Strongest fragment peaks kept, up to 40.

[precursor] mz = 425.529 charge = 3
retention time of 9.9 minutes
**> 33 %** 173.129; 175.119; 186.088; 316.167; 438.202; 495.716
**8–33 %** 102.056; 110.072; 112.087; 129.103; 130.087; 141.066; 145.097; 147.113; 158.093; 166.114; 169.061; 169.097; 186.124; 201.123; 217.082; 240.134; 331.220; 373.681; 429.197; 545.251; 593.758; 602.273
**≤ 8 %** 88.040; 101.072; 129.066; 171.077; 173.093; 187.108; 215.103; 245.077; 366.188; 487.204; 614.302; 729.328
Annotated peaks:
y1	175.12
y2	331.22
y2(2+)	166.11
y5(2+)	316.17
y6(2+)	373.68
y7(2+)	438.20
y8(2+)	495.72
y9(2+)	545.25
y10(2+)	602.27
b2	186.09
y5-NH3	614.30
y6-NH3	729.33
y7-H2O(2+)	429.20
y8-NH3(2+)	487.20
y10-NH3(2+)	593.76
b2-NH3	169.06
a2	158.09
internal VD-CO	187.11
internal VD	215.10
internal DE-CO	217.08
internal DE	245.08
imm. D	88.04
imm. E	102.06
imm. R-NH3	112.09
Top candidate: ANVDEDGNERR
Match probability: 99%
PTMs: none
Bond coverage: 8 of 10

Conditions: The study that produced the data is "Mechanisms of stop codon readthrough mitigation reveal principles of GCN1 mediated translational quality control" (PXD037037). The study covers Caenorhabditis elegans and Homo sapiens. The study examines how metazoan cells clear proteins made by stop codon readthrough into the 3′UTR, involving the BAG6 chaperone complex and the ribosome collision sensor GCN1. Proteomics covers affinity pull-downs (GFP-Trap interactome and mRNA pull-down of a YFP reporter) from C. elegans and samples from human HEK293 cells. The protease here was trypsin. MS instrument: Q Exactive HF | fragmentation: HCD.